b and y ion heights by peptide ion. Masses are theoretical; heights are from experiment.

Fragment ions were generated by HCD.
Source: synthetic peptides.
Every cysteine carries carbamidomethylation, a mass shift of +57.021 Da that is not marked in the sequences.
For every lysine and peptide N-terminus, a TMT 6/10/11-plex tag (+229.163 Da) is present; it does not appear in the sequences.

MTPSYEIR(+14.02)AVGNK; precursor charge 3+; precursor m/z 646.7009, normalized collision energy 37
361.211: 27 b1, 376.276: 11 y1, 462.258: 31 b2, 490.319: 8 y2
500.827: 100 y7(2+), 547.340: 42 y3, 611.329: 6 b8(2+), 646.847: 48 b9(2+)
690.396: 3 y10(2+), 717.446: 32 y5, 738.922: 31 y11(2+), 789.446: 21 y12(2+)
809.406: 15 b5, 938.449: 42 b6, 1051.533: 8 b7

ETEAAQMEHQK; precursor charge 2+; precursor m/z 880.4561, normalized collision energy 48
359.213: 69 b1, 376.276: 55 y1, 460.260: 39 b2, 504.334: 55 y2
589.303: 100 b3, 641.393: 26 y3, 660.340: 96 b4, 731.377: 79 b5
859.436: 65 b6, 990.476: 16 b7, 1119.519: 13 b8

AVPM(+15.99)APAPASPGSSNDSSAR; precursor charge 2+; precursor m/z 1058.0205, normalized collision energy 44
175.119: 17 y1, 246.156: 3 y2, 301.207: 100 b1, 333.188: 4 y3
400.276: 41 b2, 420.220: 41 y4, 497.328: 2 b3, 535.247: 3 y5
649.290: 2 y6, 715.401: 3 b5, 736.322: 3 y7, 823.354: 2 y8
880.375: 4 y9, 977.428: 12 y10, 1064.460: 4 y11, 1232.550: 8 y13
1303.587: 2 y14, 1400.640: 8 y15, 1471.677: 4 y16

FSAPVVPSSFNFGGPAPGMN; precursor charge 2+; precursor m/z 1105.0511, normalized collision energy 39
133.061: 15 y1, 264.101: 17 y2, 321.123: 8 y3, 377.239: 15 b1
418.175: 100 y4, 464.271: 31 b2, 489.213: 3 y5, 535.308: 67 b3
586.265: 4 y6, 632.361: 15 b4, 643.287: 3 y7, 700.308: 2 y8
731.429: 77 b5, 830.497: 85 b6, 1014.582: 2 b8, 1101.614: 3 b9
1248.683: 2 b10, 1362.725: 2 b11, 1623.837: 1 b14

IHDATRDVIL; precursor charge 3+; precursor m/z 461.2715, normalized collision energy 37
132.102: 9 y1, 240.660: 10 b2(2+), 245.186: 1 y2, 298.174: 9 b3(2+)
333.692: 2 b4(2+), 343.254: 13 b1, 344.254: 2 y3, 462.267: 3 b6(2+)
480.313: 4 b2, 519.780: 100 b7(2+), 520.280: 46 y9(2+), 569.314: 17 b8(2+)
595.340: 8 b3, 625.856: 3 b9(2+), 716.430: 2 y6, 787.467: 3 y7
902.494: 2 y8

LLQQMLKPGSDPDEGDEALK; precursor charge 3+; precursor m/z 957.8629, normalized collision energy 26
343.254: 6 b1, 376.276: 6 y1, 456.338: 3 b2, 489.360: 2 y2
560.397: 3 y3, 584.397: 2 b3, 601.809: 2 y9(2+), 657.423: 40 b7(2+)
689.440: 7 y4, 712.456: 1 b4, 734.460: 2 b9(2+), 777.976: 3 b10(2+)
779.875: 8 y13(2+), 835.489: 100 b11(2+), 843.496: 2 b5, 861.488: 3 y6
941.529: 14 b13(2+), 990.531: 8 y7, 1006.050: 4 b14(2+), 1015.046: 2 y15(2+)
1080.567: 2 y16(2+), 1092.075: 8 b16(2+), 1144.596: 2 y17(2+), 1202.610: 27 y9
1208.625: 2 y18(2+), 1248.656: 2 b19(2+), 1265.167: 2 y19(2+), 1313.838: 2 b7
1558.743: 3 y13

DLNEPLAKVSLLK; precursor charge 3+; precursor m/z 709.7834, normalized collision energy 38
345.197: 86 b1, 376.276: 68 y1, 458.281: 30 b2, 489.360: 39 y2
572.324: 47 b3, 573.405: 23 y6(2+), 602.444: 22 y3, 608.923: 24 y7(2+)
665.465: 3 y8(2+), 670.403: 76 b8(2+), 689.476: 73 y4, 701.367: 100 b4
713.992: 86 y9(2+), 719.937: 31 b9(2+), 763.453: 30 b10(2+), 778.513: 13 y10(2+)
788.544: 39 y5, 798.419: 13 b5, 819.995: 19 b11(2+), 835.534: 13 y11(2+)
876.537: 11 b12(2+), 892.076: 18 y12(2+), 911.504: 19 b6, 982.541: 19 b7
1145.802: 6 y6, 1216.839: 5 y7, 1426.976: 8 y9

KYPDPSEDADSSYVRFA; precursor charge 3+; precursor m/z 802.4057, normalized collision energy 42
237.123: 3 y2, 294.218: 18 b1(2+), 375.749: 17 b2(2+), 393.224: 5 y3
424.276: 3 b3(2+), 481.789: 100 b4(2+), 492.293: 3 y4, 573.832: 2 b6(2+)
587.428: 13 b1, 638.353: 2 b7(2+), 655.356: 2 y5, 695.866: 6 b8(2+)
731.385: 2 b9(2+), 742.388: 4 y6, 750.491: 3 b2, 788.898: 7 b10(2+)
829.420: 28 y7, 832.414: 2 b11(2+), 944.447: 5 y8, 962.571: 5 b4
1015.484: 12 y9, 1130.511: 4 y10, 1259.554: 1 y11, 1346.586: 1 y12
1443.639: 13 y13

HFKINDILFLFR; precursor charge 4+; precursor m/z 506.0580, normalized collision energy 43
175.119: 31 y1, 184.118: 8 b1(2+), 257.652: 6 b2(2+), 291.190: 16 b3(3+)
322.187: 17 y2, 328.885: 4 b4(3+), 366.899: 5 b5(3+), 367.229: 64 b1
405.241: 12 b6(3+), 435.271: 26 y3, 436.281: 84 b3(2+), 492.823: 10 b4(2+)
514.298: 9 b2, 549.845: 15 b5(2+), 582.340: 56 y4, 607.358: 100 b6(2+)
663.900: 3 b7(2+), 695.424: 36 y5, 808.508: 3 y6, 923.535: 2 y7

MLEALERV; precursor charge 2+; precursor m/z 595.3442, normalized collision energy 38
118.086: 8 y1, 274.187: 52 y2, 361.211: 52 b1, 403.230: 5 y3
474.295: 26 b2, 516.314: 6 y4, 536.805: 44 b7(2+), 587.351: 43 y5
603.337: 79 b3, 674.374: 100 b4, 716.394: 16 y6, 787.459: 50 b5
829.478: 26 y7, 916.501: 34 b6

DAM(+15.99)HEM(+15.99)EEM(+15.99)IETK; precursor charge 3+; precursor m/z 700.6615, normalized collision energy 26
350.668: 5 b4(2+), 376.276: 18 y1, 415.189: 18 b5(2+), 477.323: 41 y2
488.707: 18 b6(2+), 553.228: 23 b7(2+), 563.270: 5 b3, 606.366: 68 y3
617.750: 55 b8(2+), 636.307: 5 y8(2+), 691.267: 77 b9(2+), 700.329: 100 b4
719.450: 41 y4, 747.809: 36 b10(2+), 812.331: 27 b11(2+), 829.371: 5 b5
862.854: 5 b12(2+), 866.485: 18 y5, 995.528: 9 y6, 1124.571: 9 y7

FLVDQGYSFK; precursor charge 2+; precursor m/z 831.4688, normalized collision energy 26
376.276: 4 y1, 377.239: 5 b1, 490.323: 6 b2, 523.344: 2 y2
589.391: 6 b3, 610.376: 3 y3, 704.418: 13 b4, 773.440: 1 y4
830.461: 4 y5, 832.477: 100 b5, 889.498: 1 b6, 958.520: 10 y6
1052.561: 2 b7, 1073.547: 6 y7, 1139.593: 1 b8, 1172.615: 4 y8
1285.699: 3 y9

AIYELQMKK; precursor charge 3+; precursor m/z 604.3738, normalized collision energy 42
301.207: 100 b1, 367.270: 1 y2(2+), 376.276: 33 y1, 414.291: 59 b2
432.791: 2 y3(2+), 496.820: 2 y4(2+), 553.362: 3 y5(2+), 577.355: 31 b3
617.883: 1 y6(2+), 699.415: 2 y7(2+), 706.397: 54 b4, 733.534: 6 y2
755.957: 1 y8(2+), 819.481: 20 b5, 864.574: 6 y3, 947.540: 13 b6
992.633: 3 y4, 1078.580: 3 b7, 1105.717: 2 y5, 1234.759: 2 y6

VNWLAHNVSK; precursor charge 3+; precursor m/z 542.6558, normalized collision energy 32
329.239: 5 b1, 376.276: 16 y1, 442.761: 8 y6(2+), 443.282: 11 b2
463.308: 76 y2, 475.774: 41 b6(2+), 499.303: 2 y7(2+), 532.796: 66 b7(2+)
562.376: 55 y3, 582.330: 18 b8(2+), 625.846: 3 b9(2+), 629.361: 37 b3
676.419: 72 y4, 742.445: 35 b4, 813.482: 100 b5, 884.515: 7 y6
950.541: 4 b6